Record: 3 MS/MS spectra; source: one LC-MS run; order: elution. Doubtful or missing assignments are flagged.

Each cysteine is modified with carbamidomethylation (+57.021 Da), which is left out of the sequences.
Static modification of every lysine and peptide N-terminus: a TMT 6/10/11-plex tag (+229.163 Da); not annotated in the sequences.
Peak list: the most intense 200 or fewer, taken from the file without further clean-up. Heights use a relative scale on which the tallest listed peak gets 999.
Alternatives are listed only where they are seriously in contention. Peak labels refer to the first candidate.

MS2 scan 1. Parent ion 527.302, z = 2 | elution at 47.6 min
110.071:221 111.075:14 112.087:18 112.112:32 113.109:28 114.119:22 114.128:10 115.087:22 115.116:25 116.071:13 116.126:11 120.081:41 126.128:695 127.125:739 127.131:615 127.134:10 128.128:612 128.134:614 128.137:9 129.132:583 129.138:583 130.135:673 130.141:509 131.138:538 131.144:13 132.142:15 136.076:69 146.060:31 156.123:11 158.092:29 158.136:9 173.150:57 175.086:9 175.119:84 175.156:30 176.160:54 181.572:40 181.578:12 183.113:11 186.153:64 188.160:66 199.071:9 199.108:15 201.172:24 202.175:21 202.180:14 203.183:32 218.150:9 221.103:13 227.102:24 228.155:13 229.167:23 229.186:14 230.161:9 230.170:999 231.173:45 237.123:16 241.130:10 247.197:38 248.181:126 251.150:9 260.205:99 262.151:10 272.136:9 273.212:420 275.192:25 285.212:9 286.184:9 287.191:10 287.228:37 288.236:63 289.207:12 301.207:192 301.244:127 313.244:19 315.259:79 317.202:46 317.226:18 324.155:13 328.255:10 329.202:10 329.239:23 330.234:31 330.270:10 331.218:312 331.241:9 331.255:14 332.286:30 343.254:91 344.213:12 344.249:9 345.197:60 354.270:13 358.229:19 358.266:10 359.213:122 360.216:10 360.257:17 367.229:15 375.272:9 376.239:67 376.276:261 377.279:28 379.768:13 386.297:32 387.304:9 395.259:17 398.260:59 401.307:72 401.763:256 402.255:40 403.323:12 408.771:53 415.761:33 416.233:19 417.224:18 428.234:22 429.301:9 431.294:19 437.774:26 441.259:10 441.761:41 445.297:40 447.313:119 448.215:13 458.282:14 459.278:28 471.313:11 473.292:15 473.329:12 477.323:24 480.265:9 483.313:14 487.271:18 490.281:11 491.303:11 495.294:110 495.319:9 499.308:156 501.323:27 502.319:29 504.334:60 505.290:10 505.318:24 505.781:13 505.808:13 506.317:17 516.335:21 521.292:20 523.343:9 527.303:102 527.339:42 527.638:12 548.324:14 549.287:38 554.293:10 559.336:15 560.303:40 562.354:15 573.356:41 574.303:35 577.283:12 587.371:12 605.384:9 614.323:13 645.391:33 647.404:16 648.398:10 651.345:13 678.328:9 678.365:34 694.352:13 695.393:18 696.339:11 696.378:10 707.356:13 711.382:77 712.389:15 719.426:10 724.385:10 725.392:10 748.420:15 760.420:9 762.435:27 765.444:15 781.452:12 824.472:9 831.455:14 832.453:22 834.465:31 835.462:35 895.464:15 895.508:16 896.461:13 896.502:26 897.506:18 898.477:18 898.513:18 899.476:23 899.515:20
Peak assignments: none
Putative peptide: unknown

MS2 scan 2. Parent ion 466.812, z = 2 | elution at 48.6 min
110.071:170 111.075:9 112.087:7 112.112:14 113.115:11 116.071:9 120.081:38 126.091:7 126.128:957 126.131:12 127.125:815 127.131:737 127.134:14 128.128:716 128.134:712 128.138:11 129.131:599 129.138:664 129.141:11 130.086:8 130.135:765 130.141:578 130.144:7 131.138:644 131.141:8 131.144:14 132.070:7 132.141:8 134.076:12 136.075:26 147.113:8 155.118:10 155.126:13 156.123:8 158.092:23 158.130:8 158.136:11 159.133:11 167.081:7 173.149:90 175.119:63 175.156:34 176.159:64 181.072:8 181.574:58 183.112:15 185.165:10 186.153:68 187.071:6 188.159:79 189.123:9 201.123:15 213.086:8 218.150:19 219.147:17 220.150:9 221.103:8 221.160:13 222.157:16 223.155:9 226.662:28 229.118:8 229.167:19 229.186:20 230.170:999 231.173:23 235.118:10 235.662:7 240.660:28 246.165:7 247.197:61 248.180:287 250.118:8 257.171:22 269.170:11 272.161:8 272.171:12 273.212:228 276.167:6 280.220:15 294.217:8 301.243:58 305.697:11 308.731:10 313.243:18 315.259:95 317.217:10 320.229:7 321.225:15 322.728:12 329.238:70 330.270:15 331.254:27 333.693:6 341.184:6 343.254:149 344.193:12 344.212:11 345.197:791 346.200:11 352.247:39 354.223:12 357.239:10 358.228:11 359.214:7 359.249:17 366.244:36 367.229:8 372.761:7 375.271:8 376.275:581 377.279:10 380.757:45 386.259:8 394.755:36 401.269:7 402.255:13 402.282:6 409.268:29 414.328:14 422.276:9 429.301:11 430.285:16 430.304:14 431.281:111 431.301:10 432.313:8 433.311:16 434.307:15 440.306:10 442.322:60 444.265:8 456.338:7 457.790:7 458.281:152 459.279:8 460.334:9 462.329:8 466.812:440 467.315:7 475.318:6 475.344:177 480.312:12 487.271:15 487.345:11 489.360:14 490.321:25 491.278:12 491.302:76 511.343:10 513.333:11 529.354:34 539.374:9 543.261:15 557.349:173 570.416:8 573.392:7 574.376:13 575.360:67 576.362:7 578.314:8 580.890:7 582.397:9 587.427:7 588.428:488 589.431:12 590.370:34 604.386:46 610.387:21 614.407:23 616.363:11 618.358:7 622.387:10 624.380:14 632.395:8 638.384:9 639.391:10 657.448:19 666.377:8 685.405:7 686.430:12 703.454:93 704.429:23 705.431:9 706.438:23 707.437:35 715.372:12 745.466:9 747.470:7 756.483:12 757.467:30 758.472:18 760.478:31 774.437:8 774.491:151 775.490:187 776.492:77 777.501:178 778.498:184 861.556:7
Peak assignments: none
Putative peptide: unknown

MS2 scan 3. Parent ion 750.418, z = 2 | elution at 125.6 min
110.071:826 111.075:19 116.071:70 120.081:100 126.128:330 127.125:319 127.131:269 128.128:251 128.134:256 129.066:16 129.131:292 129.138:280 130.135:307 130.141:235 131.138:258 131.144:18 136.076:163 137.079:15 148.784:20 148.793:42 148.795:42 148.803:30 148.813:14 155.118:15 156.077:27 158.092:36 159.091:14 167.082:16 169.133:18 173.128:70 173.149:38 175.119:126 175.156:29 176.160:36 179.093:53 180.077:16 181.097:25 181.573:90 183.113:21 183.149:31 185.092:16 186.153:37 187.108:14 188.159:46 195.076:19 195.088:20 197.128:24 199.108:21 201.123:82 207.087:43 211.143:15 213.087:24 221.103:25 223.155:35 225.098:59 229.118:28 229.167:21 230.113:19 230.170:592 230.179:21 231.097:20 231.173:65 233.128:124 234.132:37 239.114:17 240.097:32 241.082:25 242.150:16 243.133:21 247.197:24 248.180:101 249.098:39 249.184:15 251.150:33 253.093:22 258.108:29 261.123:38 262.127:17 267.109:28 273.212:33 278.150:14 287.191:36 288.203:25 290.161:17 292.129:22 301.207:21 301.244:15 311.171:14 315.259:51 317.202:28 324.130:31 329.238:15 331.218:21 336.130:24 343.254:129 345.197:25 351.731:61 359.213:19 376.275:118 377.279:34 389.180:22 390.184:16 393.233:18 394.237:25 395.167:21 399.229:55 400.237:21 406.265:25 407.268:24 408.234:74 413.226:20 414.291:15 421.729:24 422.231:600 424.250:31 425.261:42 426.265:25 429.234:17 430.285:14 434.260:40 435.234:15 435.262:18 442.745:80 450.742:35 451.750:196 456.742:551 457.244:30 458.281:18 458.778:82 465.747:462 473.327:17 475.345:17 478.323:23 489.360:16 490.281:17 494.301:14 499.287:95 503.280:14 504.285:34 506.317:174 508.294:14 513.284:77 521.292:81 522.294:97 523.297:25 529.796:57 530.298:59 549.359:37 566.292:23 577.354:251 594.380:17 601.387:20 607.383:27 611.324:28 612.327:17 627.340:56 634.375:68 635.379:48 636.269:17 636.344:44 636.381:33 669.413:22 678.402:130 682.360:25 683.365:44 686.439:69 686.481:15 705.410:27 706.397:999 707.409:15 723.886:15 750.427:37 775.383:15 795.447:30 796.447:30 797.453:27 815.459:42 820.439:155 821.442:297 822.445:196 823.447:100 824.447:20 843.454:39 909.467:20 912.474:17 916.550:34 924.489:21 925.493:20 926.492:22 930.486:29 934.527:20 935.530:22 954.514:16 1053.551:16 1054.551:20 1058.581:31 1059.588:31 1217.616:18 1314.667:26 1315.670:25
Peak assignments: 706.397: b4; 110.071: imm. H; 422.231: b5++; 230.170: intact tag; 456.742: b6-H2O++; 465.747: b6++; 126.128: reporter; 127.125: reporter; 130.135: reporter; 129.131: reporter; 129.138: reporter; 127.131: reporter; 131.138: reporter; 128.134: reporter; 128.128: reporter; 577.354: b3; 130.141: reporter; 506.317: b2; 136.076: imm. Y; 678.402: a4; 343.254: b1; 522.294: b7++; 201.123: internal-SL; 513.284: b7-H2O++; 116.071: y1; 173.128: internal-SL-CO; 231.173: intact tag isotope; 225.098: internal-HS; 627.340: b9-H2O++; 315.259: a1; 636.344: b9++; 207.087: internal-HS-H2O; 815.459: a5; 843.454: b5; 249.098: internal-EH-H2O; 549.359: a3; 457.244: b6-H2O++ isotope; 930.486: b6; 229.118: internal-LD; 267.109: internal-EH; 478.323: a2; 183.113: internal-SL-H2O; 413.226: b5-H2O++; 111.075: imm. H isotope; 131.144: reporter; 912.474: b6-H2O; 239.114: internal-EH-CO; 429.234: internal-SLLD; 211.143: y2-H2O; 137.079: imm. Y isotope
Putative peptide: LYAEHSLLDLP [75%]
Probably mixed in: GFSLADIPYQEIAGEHLR (3+, m/z 749.07): 175.119: y1; 288.203: y2; 425.261: y3; 434.260: b2; 521.292: b3; 611.324: y5; 634.375: b4; 682.360: y6; 705.410: b5; 795.447: y7; 820.439: b6; 924.489: y8

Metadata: The sample originates from Mus musculus. Experimental condition: strain: C57BL/6J background; material: hippocampus; time: postnatal day 20; extract: total proteome (phospho-enrichment flow-through), high-pH reversed-phase fraction; tmt mix: 5 control and 5 Ndr1/2 double knockout hippocampi; fraction: high-pH fraction 4. Digestion enzyme: trypsin. Spectra from Orbitrap Eclipse, fragmentation method HCD.